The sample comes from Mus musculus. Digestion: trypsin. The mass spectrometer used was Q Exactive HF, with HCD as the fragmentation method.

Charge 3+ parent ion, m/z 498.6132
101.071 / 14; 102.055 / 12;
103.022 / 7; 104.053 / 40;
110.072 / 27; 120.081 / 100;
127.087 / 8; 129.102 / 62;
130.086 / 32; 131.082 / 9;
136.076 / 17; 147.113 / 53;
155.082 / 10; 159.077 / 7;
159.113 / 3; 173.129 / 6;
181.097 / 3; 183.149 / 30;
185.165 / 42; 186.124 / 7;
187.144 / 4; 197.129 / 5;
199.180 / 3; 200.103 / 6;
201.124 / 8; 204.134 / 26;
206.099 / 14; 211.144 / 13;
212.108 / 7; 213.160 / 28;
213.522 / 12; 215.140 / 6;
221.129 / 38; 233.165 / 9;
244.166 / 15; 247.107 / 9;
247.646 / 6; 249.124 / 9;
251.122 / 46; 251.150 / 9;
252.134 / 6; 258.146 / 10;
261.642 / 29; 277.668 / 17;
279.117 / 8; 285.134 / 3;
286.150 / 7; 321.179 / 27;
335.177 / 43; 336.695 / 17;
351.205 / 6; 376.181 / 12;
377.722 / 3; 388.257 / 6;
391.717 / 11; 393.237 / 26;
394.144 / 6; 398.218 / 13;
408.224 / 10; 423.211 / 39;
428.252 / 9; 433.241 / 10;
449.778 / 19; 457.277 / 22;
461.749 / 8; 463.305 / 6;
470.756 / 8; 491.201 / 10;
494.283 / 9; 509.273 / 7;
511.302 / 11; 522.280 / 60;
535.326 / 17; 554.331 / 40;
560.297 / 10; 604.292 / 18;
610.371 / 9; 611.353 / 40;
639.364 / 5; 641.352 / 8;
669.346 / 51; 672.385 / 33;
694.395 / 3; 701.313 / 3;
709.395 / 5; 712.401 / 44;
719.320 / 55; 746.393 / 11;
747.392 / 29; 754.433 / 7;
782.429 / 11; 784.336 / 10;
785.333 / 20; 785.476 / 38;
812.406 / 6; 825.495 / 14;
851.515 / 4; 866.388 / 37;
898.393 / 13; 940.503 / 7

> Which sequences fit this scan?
{"(+42.01)-SRHVFLTGPPGVGK": "secure"}

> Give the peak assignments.
120.081 is immonium F; 129.102 is y1-H2O; 522.280 is b4; 147.113 is y1; 669.346 is b5; 712.401 is y8; 335.177 is b5²⁺; 611.353 is y7; 554.331 is y6; 423.211 is b3; 130.086 is y1-NH3; 261.642 is b4²⁺; 110.072 is immonium H; 393.237 is RHV internal; 204.134 is y2; 457.277 is y5; 277.668 is y6²⁺; 825.495 is y9; 102.055 is a1; 782.429 is b6; 391.717 is b6²⁺; 433.241 is b7-H2O²⁺; 408.224 is PPGVG internal; 155.082 is GP internal; 494.283 is a4; 131.082 is TG-CO internal; 127.087 is GP-CO internal; 461.749 is b8-H2O²⁺; 470.756 is b8²⁺; 641.352 is a5; 212.108 is b3²⁺; 754.433 is a6; 186.124 is y2-H2O; 159.077 is TG internal; 286.150 is b2; 940.503 is b8; 252.134 is GPP internal; 215.140 is LT internal; 351.205 is PPGV internal; 197.129 is LT-H2O internal; 187.144 is LT-CO internal; 694.395 is y8-H2O

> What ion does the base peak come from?
Assignment for m/z 120.081: immonium F, i.e. the immonium ion of phenylalanine.

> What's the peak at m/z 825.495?
The identity of the m/z 825.495 peak is y9: the last 9 residues (LTGPPGVGK), charge 1+.